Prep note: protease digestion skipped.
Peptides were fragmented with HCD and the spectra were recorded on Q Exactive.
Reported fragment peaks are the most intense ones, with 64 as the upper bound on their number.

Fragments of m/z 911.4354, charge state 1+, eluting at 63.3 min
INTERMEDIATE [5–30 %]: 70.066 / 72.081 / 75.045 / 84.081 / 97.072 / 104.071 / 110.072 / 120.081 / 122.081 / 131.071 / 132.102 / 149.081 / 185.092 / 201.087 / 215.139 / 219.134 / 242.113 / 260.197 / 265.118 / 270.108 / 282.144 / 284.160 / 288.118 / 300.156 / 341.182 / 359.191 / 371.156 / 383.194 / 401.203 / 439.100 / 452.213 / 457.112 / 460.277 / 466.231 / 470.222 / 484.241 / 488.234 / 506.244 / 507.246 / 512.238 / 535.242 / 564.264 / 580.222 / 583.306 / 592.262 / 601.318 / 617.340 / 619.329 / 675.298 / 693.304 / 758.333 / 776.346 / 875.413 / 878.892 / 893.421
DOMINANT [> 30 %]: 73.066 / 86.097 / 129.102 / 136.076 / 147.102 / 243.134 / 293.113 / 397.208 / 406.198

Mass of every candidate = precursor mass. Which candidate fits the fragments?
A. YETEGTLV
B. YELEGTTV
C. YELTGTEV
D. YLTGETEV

B fits best. Match counts for b and y ions: 3 for A, 8 for B, 6 for C and 1 for D.

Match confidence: almost certain, 99%
Explained peaks:
| m/z | ion |
|---|---|
| 72.08 | imm(V) |
| 86.10 | imm(L/I) |
| 136.08 | imm(Y) |
| 219.13 | y2+ |
| 265.12 | a2+ |
| 270.11 | int. EGT-H2O |
| 282.14 | int. LEG-H2O |
| 288.12 | int. EGT |
| 293.11 | b2+ |
| 300.16 | int. LEG |
| 359.19 | y4-H2O+ |
| 401.20 | int. LEGT |
| 406.20 | b3+ |
| 488.23 | y5-H2O+ |
| 506.24 | y5+ |
| 507.25 | a4+ |
| 535.24 | b4+ |
| 564.26 | a5+ |
| 592.26 | b5+ |
| 601.32 | y6-H2O+ |
| 619.33 | y6+ |
| 675.30 | b6-H2O+ |
| 693.30 | b6+ |
| 776.35 | b7-H2O+ |
| 893.42 | p-H2O+ |